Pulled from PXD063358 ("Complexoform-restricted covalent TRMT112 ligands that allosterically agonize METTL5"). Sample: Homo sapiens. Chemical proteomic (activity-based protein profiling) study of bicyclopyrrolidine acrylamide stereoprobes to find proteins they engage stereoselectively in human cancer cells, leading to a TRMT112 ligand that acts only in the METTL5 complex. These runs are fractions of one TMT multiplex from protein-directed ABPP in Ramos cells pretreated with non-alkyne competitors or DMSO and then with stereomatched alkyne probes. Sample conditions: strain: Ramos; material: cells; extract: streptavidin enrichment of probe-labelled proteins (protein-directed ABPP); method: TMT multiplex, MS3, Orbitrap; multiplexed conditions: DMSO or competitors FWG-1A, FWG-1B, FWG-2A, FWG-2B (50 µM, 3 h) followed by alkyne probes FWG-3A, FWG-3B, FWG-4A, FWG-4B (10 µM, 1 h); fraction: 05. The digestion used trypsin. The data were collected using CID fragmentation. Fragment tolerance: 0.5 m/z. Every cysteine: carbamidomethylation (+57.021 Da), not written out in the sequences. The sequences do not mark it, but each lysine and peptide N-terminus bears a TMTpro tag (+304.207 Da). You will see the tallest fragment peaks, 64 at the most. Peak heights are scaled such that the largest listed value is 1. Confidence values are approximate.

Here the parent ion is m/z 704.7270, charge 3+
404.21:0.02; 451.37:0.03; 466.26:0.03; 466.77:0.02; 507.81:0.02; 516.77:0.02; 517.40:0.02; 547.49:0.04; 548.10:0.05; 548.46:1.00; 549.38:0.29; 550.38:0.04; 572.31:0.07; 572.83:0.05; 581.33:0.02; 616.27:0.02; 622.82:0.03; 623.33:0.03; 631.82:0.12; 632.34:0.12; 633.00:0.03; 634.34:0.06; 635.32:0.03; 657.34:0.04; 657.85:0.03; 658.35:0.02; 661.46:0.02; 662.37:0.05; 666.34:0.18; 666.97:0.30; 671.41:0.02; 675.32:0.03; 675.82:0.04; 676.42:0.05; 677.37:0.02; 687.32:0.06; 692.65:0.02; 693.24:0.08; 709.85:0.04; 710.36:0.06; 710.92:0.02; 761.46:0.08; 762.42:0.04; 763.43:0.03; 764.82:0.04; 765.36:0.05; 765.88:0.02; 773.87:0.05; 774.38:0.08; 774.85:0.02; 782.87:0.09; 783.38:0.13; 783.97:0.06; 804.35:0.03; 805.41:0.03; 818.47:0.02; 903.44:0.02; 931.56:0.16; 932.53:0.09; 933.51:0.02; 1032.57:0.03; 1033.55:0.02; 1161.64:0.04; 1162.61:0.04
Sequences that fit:
1) EEVVGLTETSSQPK | firm, 99%
Explained intensity: 55%
Cleavages seen: 10 of 13
Protein match: B-lymphocyte antigen CD20 (MS4A1, P11836)
Location: 244-257
Species: Homo sapiens
Residues whose order the peaks leave open: E1-V3, S11-Q12
Peak assignments: 548.46 -> y(2), 549.38 -> y(2) iso1, 666.34 -> b(10)-18^2+, 931.56 -> b(6), 783.38 -> b(12)^2+, 632.34 -> b(9)^2+, 932.53 -> b(6) iso1, 761.46 -> b(4), 634.34 -> a(3), 662.37 -> b(3), 1161.64 -> b(8), 762.42 -> b(4) iso1, 1162.61 -> b(8) iso1, 1032.57 -> b(7), 451.37 -> y(1), 675.32 -> b(10)^2+, 818.47 -> b(5), 1033.55 -> b(7) iso1